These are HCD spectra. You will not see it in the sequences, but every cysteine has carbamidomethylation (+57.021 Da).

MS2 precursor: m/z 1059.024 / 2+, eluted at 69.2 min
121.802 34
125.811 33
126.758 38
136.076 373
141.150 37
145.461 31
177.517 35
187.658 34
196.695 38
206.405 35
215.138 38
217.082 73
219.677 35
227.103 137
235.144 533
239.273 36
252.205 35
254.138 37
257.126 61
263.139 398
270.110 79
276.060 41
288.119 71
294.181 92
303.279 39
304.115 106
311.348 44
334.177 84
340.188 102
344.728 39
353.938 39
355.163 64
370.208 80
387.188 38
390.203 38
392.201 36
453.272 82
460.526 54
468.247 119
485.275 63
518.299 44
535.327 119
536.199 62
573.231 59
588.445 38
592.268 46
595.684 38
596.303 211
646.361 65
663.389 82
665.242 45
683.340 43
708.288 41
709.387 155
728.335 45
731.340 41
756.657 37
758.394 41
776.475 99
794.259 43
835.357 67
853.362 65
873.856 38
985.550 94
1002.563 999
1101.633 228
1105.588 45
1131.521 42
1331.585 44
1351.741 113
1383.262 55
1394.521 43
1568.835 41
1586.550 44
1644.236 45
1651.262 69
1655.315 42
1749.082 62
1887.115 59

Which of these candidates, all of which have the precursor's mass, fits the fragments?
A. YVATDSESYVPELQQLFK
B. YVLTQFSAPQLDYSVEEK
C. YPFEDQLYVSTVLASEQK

A fits best. Matched b and y ion counts: 10 for A, 2 for B and 0 for C.

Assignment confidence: 99%
What each peak is:
immonium Y: 136.076
TD internal: 217.082
PE internal: 227.103
a2: 235.144
QQ internal: 257.126
b2: 263.139
ATD-H2O internal: 270.110
ATD internal: 288.119
y2: 294.181
TDS internal: 304.115
b3: 334.177
PEL internal: 340.188
LQQ internal: 370.208
VATD internal: 387.188
PELQ internal: 468.247
y4-NH3: 518.299
y4: 535.327
PELQQ internal: 596.303
y5-NH3: 646.361
y5: 663.389
PELQQL internal: 709.387
y6: 776.475
b8-H2O: 835.357
b8: 853.362
y8-NH3: 985.550
y8: 1002.563
y9: 1101.633
y11: 1351.741